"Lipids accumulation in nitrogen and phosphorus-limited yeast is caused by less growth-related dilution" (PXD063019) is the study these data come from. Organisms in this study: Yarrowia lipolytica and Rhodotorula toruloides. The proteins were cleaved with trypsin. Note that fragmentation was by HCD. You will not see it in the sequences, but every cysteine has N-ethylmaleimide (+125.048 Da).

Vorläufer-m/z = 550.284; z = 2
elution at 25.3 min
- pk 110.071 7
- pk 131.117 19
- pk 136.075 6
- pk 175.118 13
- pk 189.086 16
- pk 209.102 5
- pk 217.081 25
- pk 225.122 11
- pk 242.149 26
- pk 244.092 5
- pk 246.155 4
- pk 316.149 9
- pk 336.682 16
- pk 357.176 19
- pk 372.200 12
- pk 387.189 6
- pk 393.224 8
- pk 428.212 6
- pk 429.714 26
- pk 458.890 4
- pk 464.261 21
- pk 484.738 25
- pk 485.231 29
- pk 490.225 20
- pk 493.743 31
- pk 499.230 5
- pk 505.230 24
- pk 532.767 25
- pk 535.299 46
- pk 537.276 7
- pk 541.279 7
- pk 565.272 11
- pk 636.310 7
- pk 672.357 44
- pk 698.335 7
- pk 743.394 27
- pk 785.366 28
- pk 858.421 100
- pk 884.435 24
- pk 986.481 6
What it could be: {"LQDAHAAFAR": 0.99}
Molecular formula: C48H74N16O14; Monoisotopic mass: 1098.5570 Da; Explained intensity: 70%; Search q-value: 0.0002; Taxon: Rhodotorula toruloides
Matched peaks:
  175.118 y_1
  246.155 y_2
  393.224 y_3
  464.261 y_4
  535.299 y_5
  672.357 y_6
  336.682 y_6^2
  743.394 y_7
  372.200 y_7^2
  858.421 y_8
  429.714 y_8^2
  986.481 y_9
  493.743 y_9^2
  242.149 b_2
  357.176 b_3
  428.212 b_4
  565.272 b_5
  636.310 b_6
  484.738 y_9-H2O^2
  485.231 y_9-NH3^2
  225.122 b_2-NH3
  537.276 a_5
  541.279 precursor-H2O^2
  209.102 int(AH)
  244.092 int(QD)
  110.071 imm. H